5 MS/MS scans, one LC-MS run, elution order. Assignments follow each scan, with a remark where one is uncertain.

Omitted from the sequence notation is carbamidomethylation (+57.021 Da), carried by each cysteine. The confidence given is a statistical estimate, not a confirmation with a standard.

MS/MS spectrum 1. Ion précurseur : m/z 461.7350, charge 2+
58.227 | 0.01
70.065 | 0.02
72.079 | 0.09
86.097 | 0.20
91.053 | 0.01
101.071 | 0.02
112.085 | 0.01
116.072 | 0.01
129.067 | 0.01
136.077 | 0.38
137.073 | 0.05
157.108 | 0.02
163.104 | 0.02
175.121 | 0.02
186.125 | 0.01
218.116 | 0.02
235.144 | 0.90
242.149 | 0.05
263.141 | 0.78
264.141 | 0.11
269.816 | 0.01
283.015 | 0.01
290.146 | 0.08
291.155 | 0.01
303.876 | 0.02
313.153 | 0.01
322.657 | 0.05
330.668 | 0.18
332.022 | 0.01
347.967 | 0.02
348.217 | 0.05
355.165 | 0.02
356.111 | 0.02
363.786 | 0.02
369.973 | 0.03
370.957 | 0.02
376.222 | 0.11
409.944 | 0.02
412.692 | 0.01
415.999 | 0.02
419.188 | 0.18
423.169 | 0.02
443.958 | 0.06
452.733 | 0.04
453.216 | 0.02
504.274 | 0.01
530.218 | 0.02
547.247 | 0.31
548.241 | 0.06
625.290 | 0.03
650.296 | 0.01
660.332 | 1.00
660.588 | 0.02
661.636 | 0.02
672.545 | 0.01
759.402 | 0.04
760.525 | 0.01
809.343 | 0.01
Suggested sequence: YVIQEDR
Est. probability: 99%
Error: -0.2 ppm | Matched intensity: 83% | Bonds covered: 6 of 6 | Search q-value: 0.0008
Fragment matches:
imm V 72.079
imm L/I 86.097
imm Q 101.071
imm Y 136.077
y1-H2O 157.108
y1 175.121
a2 235.144
IQ internal 242.149
b2 263.141
y2 290.146
y5++ 330.668
b3 376.222
y3 419.188
prec-H2O++ 452.733
prec-NH3++ 453.216
b4 504.274
y4-NH3 530.218
y4 547.247
y5 660.332
y6 759.402

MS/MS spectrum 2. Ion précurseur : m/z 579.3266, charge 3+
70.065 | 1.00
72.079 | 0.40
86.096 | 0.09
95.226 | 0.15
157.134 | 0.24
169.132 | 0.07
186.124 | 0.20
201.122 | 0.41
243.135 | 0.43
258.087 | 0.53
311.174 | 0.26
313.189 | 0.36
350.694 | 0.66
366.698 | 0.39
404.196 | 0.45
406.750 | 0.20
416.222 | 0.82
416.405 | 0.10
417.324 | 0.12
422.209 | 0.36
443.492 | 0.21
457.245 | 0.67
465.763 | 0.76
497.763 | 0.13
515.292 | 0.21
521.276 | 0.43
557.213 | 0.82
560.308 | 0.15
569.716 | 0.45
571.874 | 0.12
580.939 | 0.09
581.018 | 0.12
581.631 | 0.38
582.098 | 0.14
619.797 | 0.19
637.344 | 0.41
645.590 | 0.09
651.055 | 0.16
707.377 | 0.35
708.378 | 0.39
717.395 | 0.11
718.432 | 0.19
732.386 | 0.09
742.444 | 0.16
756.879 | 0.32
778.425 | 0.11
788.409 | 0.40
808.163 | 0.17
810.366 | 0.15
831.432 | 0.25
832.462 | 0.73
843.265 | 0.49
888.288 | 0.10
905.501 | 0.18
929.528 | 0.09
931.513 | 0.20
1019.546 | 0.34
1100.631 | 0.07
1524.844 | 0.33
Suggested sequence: VNAHVPVNVVATIQM[+15.9949]K
Est. probability: 90%
Error: +7.4 ppm | Matched intensity: 43% | Bonds covered: 6 of 15 | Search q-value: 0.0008
Fragment matches:
imm P 70.065
imm V 72.079
imm L/I 86.096
a2 186.124
b7-NH3++ 350.694
b4-H2O 404.196
b8++ 416.222
b4 422.209
b9-NH3++ 457.245
b9++ 465.763
b10++ 515.292
b5 521.276
y6 707.377
b7 717.395
y7-H2O 788.409
b8 831.432
y8 905.501
y9 1019.546

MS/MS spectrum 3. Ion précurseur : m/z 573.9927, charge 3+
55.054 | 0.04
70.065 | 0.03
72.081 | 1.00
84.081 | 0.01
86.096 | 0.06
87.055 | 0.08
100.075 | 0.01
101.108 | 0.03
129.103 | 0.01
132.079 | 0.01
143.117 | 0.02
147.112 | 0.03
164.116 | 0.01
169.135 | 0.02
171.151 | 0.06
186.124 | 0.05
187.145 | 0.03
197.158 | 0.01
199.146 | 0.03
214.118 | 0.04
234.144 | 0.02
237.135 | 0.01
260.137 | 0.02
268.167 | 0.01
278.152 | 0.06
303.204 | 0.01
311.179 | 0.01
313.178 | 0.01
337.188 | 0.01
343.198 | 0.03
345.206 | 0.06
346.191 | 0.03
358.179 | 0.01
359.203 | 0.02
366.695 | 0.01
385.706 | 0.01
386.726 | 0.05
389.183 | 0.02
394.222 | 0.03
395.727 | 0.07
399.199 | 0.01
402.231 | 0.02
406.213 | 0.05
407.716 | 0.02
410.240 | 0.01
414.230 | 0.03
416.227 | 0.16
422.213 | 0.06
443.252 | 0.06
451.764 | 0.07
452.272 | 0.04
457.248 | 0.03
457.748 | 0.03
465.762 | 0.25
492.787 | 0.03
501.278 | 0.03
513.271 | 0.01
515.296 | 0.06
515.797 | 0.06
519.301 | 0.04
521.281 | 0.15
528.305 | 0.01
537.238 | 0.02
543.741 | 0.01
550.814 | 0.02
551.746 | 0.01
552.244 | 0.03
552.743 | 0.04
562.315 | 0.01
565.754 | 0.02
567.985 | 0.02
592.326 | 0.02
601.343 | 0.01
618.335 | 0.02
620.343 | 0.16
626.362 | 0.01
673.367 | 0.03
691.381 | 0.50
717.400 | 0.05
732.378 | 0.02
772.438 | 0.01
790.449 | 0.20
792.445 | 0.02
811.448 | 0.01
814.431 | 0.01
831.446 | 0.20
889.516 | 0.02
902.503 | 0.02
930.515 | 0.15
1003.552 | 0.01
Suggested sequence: VNAHVPVNVVATIQMK
Est. probability: 99%
Error: +3.5 ppm | Matched intensity: 80% | Bonds covered: 13 of 15 | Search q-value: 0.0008
Fragment matches:
imm P 70.065
imm V 72.081
imm K-NH3 84.081
imm L/I 86.096
imm N 87.055
imm K 101.108
y1-H2O 129.103
y1 147.112
a2 186.124
b2 214.118
HV internal 237.135
y2 278.152
y6-H2O++ 337.188
TIQ internal 343.198
y6++ 346.191
b7++ 359.203
y7-H2O++ 386.726
y3-NH3 389.183
a4 394.222
y7++ 395.727
y3 406.213
b8-NH3++ 407.716
VPVN internal 410.240
b8++ 416.227
b4 422.213
b9-NH3++ 457.248
b9++ 465.762
b10++ 515.296
b10++ 13C 515.797
y4 519.301
b5 521.281
b11++ 550.814
prec-H2O+++ 567.985
b12-H2O++ 592.326
b12++ 601.343
b6 618.335
y5 620.343
y6-H2O 673.367
y6 691.381
b7 717.400
y7-H2O 772.438
y7 790.449
b8-NH3 814.431
b8 831.446
y8 889.516
b9 930.515
y9 1003.552

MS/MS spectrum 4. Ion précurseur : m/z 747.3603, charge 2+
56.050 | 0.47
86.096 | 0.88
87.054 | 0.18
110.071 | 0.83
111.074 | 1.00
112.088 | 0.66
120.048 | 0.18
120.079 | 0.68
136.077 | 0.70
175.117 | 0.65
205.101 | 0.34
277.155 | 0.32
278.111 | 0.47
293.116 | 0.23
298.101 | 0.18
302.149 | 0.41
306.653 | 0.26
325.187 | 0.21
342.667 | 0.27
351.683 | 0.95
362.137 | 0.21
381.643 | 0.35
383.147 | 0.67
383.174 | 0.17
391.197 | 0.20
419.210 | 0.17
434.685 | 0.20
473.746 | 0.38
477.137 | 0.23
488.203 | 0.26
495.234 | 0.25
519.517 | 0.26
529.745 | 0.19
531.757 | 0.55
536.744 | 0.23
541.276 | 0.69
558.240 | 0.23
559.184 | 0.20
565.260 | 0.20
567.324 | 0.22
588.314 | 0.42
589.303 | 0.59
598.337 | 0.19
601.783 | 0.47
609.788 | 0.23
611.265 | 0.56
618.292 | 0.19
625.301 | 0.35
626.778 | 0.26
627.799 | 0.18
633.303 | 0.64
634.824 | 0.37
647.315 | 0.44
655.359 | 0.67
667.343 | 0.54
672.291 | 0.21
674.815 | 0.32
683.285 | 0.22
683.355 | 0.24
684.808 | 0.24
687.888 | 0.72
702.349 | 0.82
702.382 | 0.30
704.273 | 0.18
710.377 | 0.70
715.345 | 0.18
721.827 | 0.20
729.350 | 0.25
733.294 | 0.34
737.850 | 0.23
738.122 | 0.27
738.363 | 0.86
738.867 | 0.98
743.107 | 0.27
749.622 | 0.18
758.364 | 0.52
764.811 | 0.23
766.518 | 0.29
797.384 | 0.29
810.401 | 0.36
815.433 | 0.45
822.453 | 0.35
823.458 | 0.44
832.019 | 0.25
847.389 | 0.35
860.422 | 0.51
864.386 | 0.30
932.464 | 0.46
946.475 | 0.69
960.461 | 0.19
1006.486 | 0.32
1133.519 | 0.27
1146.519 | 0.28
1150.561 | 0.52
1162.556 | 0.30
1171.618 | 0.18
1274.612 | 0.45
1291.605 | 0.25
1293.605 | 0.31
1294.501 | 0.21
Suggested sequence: not identified

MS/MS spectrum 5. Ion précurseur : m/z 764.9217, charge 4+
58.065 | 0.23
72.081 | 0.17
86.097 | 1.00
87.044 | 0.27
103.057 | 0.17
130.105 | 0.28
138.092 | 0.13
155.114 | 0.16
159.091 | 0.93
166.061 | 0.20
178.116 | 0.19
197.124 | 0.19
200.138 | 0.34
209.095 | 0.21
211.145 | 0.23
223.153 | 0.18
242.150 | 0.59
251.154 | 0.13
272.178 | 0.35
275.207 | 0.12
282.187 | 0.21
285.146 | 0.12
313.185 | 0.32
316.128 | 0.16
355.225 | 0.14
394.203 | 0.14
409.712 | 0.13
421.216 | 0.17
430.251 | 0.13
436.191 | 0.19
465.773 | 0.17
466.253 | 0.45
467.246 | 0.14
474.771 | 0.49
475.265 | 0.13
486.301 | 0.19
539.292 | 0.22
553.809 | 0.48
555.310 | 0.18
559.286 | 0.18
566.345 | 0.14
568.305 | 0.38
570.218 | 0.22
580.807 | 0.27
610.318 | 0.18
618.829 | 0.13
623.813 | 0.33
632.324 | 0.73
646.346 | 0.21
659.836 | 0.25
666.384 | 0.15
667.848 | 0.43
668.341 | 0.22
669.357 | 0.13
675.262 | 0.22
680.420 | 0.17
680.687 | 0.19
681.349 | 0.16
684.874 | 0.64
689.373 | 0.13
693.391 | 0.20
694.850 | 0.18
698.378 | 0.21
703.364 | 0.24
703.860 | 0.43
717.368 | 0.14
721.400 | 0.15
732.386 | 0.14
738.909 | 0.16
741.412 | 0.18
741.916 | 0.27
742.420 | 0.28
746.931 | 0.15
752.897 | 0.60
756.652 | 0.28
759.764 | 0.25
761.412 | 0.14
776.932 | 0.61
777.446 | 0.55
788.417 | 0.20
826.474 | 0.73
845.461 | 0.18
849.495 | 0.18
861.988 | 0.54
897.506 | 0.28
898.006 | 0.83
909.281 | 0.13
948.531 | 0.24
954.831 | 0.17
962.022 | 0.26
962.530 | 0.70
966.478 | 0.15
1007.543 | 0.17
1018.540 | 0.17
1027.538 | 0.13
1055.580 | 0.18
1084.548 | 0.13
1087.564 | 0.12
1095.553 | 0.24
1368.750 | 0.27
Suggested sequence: IHDKNLNIWEAAVALPLAFHSVMPNKK
Est. probability: 99%
Error: +4.8 ppm | Matched intensity: 45% | Bonds covered: 13 of 26 | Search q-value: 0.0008
Fragment matches:
imm V 72.081
imm L/I 86.097
imm W 159.091
a2 223.153
AAV internal 242.150
b2 251.154
y2 275.207
AAVA internal 313.185
b7-NH3++ 409.712
b8-NH3++ 466.253
b8++ 474.771
y4 486.301
b9-NH3++ 559.286
b10-NH3++ 623.813
b10++ 632.324
b11++ 667.848
y12++ 684.874
b12-NH3++ 694.850
b12++ 703.364
b6 721.400
y13++ 741.412
y13++ 13C 741.916
y13++ 13C2 742.420
b13++ 752.897
y14++ 776.932
b14++ 788.417
y15++ 826.474
y16++ 861.988
y17++ 897.506
b8 948.531
y18++ 962.022
y9 1087.564
y12 1368.750

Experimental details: Peptides were produced with trypsin as the protease. The method of fragmentation was CID.